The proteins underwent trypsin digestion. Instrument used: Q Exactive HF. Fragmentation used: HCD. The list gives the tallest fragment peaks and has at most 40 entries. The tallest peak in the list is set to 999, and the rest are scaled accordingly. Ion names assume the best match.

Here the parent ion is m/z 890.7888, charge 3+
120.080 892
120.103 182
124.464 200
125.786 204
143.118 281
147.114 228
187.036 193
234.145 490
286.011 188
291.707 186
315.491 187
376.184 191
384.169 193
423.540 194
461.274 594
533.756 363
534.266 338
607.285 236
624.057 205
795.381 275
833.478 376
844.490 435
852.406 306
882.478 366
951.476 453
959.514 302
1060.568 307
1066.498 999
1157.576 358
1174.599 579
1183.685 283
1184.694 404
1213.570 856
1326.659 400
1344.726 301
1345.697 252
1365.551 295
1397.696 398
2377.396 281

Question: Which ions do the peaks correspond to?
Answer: 147.114: y1 | 234.145: y2 | 461.274: y4 | 844.490: y8 | 959.514: y9 | 1060.568: y10 | 1174.599: y11 | 1344.726: y13 | 795.381: b7 | 852.406: b8 | 951.476: b9 | 1066.498: b10 | 533.756: b10(2+) | 1213.570: b11 | 607.285: b11(2+) | 1326.659: b12 | 1397.696: b13 | 1157.576: y11-NH3 | 120.080: Imm-F

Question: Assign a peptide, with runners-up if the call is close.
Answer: MIEHGVQGVDFIAVNTDAQALNLSK (99%)

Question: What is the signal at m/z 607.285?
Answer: Assignment for m/z 607.285: b11(2+), i.e. the first 11 residues (MIEHGVQGVDF), charge 2+.